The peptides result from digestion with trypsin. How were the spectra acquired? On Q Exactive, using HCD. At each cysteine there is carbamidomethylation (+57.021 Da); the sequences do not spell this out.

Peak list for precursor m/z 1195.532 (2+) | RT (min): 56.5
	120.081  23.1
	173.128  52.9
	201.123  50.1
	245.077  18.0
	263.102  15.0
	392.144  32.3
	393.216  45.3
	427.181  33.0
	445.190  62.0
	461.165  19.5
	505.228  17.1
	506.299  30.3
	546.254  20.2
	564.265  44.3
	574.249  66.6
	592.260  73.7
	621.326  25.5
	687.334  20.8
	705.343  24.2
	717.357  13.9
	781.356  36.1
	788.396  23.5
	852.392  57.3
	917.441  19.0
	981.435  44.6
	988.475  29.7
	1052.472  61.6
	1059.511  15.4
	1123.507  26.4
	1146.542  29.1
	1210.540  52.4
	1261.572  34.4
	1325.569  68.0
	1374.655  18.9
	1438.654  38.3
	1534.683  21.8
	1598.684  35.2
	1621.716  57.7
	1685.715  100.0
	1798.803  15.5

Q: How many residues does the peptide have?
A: Length: 21 residues.

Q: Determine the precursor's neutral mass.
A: Mass (neutral) 2389.049 Da, computed as (m/z − 1.00728) × 2.

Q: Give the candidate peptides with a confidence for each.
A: SIEDFISCLDSAAEACDIM[Oxidation]VK (prob. 99%)

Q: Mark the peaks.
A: 120.081 -> imm. F, 173.128 -> a2, 201.123 -> b2, 245.077 -> int(ED), 263.102 -> int(DF), 392.144 -> int(EDF), 393.216 -> y3, 427.181 -> b4-18, 445.190 -> b4, 505.228 -> int(IEDF), 506.299 -> y4, 564.265 -> a5, 574.249 -> b5-18, 592.260 -> b5, 621.326 -> y5, 687.334 -> b6-18, 705.343 -> b6, 717.357 -> y6-64, 781.356 -> y6, 788.396 -> y7-64, 852.392 -> y7, 917.441 -> y8-64, 981.435 -> y8, 988.475 -> y9-64, 1052.472 -> y9, 1059.511 -> y10-64, 1123.507 -> y10, 1146.542 -> y11-64, 1210.540 -> y11, 1261.572 -> y12-64, 1325.569 -> y12, 1374.655 -> y13-64, 1438.654 -> y13, 1534.683 -> y14-64, 1598.684 -> y14, 1621.716 -> y15-64, 1685.715 -> y15, 1798.803 -> y16

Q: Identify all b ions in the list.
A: b2, b4, b5 and b6.

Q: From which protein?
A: E3 UFM1-protein ligase 1 (UFL1, O94874), residues 634 to 654.

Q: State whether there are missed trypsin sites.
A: The peptide contains none.